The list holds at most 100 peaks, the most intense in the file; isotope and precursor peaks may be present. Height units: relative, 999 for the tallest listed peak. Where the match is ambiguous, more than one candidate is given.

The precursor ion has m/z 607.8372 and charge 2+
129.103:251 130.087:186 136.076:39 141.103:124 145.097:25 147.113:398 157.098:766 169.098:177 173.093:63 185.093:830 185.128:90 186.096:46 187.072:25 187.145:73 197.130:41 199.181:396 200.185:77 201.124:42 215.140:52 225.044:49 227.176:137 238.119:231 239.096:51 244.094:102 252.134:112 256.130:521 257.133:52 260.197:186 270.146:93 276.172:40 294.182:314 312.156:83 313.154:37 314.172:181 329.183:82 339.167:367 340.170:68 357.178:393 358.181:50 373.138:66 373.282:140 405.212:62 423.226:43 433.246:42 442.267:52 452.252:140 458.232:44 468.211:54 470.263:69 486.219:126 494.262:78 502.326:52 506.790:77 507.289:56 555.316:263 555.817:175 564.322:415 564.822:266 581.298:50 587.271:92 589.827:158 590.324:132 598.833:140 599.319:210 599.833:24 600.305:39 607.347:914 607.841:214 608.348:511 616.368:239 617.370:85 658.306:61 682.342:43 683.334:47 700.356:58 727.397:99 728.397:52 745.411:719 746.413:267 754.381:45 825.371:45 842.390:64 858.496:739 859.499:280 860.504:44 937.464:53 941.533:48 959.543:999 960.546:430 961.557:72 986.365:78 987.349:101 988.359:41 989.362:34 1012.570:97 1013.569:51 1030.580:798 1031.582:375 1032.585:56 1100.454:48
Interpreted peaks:
* 129.103 = y1-H2O
* 130.087 = y1-NH3
* 141.103 = internal-PA-CO
* 145.097 = internal-AT-CO
* 147.113 = y1
* 157.098 = a2
* 169.098 = internal-PA
* 173.093 = internal-AT
* 185.093 = b2
* 186.096 = b2 13C
* 187.145 = internal-TI-CO
* 197.130 = internal-TI-H2O
* 199.181 = internal-LI-CO
* 200.185 = internal-LI-CO 13C
* 215.140 = internal-TI
* 227.176 = internal-LI
* 238.119 = b3-H2O
* 244.094 = internal-EN
* 252.134 = internal-PAT-H2O
* 256.130 = b3
* 257.133 = b3 13C
* 260.197 = y2
* 270.146 = internal-PAT
* 329.183 = a4
* 339.167 = b4-H2O
* 340.170 = b4-H2O 13C
* 357.178 = b4
* 358.181 = b4 13C
* 373.138 = internal-ENE
* 373.282 = y3
* 442.267 = a5
* 452.252 = b5-H2O
* 470.263 = b5
* 486.219 = internal-IENE
* 502.326 = y4
* 506.790 = y9-H2O++
* 507.289 = y9-H2O++ 13C
* 555.316 = y10-H2O++
* 555.817 = y10-H2O++ 13C
* 564.322 = y10++
* 564.822 = y10++ 13C
* 581.298 = b6-H2O
* 598.833 = parent-H2O++
* 599.319 = parent-NH3++
* 607.841 = parent++
* 616.368 = y5
* 617.370 = y5 13C
* 727.397 = y6-H2O
* 728.397 = y6-H2O 13C
* 745.411 = y6
* 746.413 = y6 13C
* 825.371 = b8-NH3
* 842.390 = b8
* 858.496 = y7
* 859.499 = y7 13C
* 860.504 = y7 13C2
* 937.464 = b9-H2O
* 941.533 = y8-H2O
* 959.543 = y8
* 960.546 = y8 13C
* 961.557 = y8 13C2
* 1012.570 = y9-H2O
* 1013.569 = y9-H2O 13C
* 1030.580 = y9
* 1031.582 = y9 13C
* 1032.585 = y9 13C2
Candidates, best first:
1. SPATIENELIK | 99%
Modifications: none
Error: +3.6 ppm
Protein: Mesencephalic astrocyte-derived neurotrophic factor (MANF, P55145)
Protein positions: 52-62
Species: Homo sapiens
Observed mass: 1213.660 Da

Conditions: Taxon: Homo sapiens. Method used for fragmentation: HCD.